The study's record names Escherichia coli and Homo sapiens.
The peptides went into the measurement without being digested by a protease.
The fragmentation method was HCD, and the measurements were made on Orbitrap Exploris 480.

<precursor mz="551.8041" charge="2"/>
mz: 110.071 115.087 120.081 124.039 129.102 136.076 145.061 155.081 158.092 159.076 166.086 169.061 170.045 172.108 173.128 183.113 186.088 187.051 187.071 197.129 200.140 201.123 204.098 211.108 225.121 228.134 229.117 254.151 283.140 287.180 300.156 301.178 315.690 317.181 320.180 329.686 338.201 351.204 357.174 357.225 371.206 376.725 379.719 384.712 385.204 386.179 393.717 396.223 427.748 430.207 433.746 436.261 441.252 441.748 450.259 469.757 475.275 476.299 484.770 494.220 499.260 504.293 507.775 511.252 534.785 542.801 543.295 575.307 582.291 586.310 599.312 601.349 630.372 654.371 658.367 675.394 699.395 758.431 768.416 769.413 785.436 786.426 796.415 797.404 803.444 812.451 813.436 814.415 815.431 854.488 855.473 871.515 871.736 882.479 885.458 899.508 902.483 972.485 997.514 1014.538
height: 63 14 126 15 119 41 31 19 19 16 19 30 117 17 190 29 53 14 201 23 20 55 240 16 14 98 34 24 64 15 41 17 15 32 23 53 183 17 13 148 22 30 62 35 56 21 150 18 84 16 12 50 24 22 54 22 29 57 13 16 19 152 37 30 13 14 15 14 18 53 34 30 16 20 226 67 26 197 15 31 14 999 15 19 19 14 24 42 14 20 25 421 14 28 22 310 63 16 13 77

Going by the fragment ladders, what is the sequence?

Precursor record: m/z 551.8041 | charge 2+ | neutral mass 1101.594 Da.

y series (read from the C-terminus; start 19.018, water plus a proton):
y2 204.098: +185.080 = a gap, perhaps A + N, or G + Q
y3 317.181: +113.083 = L/I
y? 599.312: +282.131 = a gap, left open
y? 902.483: +303.171 = a gap, perhaps F + R
The last y ion falls 200.12 short of MH+, which corresponds to a gap, perhaps L/I + S, or T + V

Reading from the N-terminal end, the b series starts at a proton (1.007):
b2 201.123: +200.116 = a gap, perhaps L/I + S, or T + V
b3 357.225: +156.102 = R
b4 504.293: +147.068 = F
b5 601.349: +97.056 = P
b6 658.367: +57.018 = G
b7 786.426: +128.059 = Q
b8 899.508: +113.082 = L/I
Step from the final b ion to the whole peptide (MH+ - H2O): 185.08 = a gap, perhaps A + N, or G + Q

Partial sequence: <200.116>RFPGQL<185.080>. Each L may be isoleucine.

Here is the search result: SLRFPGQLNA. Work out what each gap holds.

200.116 = SL (calculated 200.116)
185.080 = NA (calculated 185.080)
Total: 1101.593 Da calculated, 1101.594 Da from the precursor.

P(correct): 0.99
Marked peaks:
ion	m/z
imm(F)	120.08
internal PG	155.08
a2	173.13
b2-H2O	183.11
y2-H2O	186.09
y2-NH3	187.07
internal LN-CO	200.14
b2	201.12
y2	204.10
internal LN	228.13
internal PGQ	283.14
y3-NH3	300.16
b5 2+	301.18
y3	317.18
b6 2+	329.69
b3	357.23
b7-H2O 2+	384.71
b7-NH3 2+	385.20
b7 2+	393.72
internal PGQL	396.22
internal FPGQ	430.21
b8-H2O 2+	441.25
b8-NH3 2+	441.75
b8 2+	450.26
a4	476.30
b4	504.29
precursor-H2O 2+	542.80
precursor-NH3 2+	543.30
y6-NH3	582.29
y6	599.31
b5	601.35
a6	630.37
b6	658.37
a7	758.43
b7-H2O	768.42
b7	786.43
a8	871.52
b8-NH3	882.48
y8-NH3	885.46
b8	899.51
y8	902.48